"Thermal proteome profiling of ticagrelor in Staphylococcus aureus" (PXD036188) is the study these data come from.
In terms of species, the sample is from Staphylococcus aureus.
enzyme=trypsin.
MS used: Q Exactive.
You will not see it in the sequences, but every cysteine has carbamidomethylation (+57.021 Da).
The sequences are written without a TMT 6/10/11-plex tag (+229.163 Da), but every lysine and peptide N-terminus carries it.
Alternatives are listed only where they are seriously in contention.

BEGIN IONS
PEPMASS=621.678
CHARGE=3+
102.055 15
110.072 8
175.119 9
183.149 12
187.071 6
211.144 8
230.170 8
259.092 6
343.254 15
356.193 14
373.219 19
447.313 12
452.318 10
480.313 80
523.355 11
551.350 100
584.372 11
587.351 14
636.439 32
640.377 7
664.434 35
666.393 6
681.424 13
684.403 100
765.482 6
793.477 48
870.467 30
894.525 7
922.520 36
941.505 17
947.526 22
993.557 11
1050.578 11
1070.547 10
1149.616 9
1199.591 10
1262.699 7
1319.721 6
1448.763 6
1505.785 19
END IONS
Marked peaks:
175.119 → y1 +R
373.219 → y3 +PT
587.351 → y5 +LT
684.403 → y6 +P
870.467 → y8 +GE
941.505 → y9 +A
1070.547 → y10 +E
1199.591 → y11 +E
343.254 → b1 +I
480.313 → b2 +H
551.350 → b3 +A
664.434 → b4 +I
793.477 → b5 +E
922.520 → b6 +E
993.557 → b7 +A
1050.578 → b8 +G
356.193 → y3-NH3
666.393 → y6-H2O
452.318 → a2
523.355 → a3
636.439 → a4
765.482 → a5
894.525 → a6
183.149 → int. PL-CO
187.071 → int. GE
211.144 → int. PL
259.092 → int. EE
102.055 → E immonium
110.072 → H immonium
230.170 → whole tag
Match: IHAIEEAGEPLTPTR, very high
PTMs: only the fixed ones | Molecular formula: C79[13C]4H136N21[15N]O26 | Explained intensity: 86% | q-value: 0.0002 | Organism: Staphylococcus aureus | Residues whose order the peaks leave open: L11-T12, P13-T14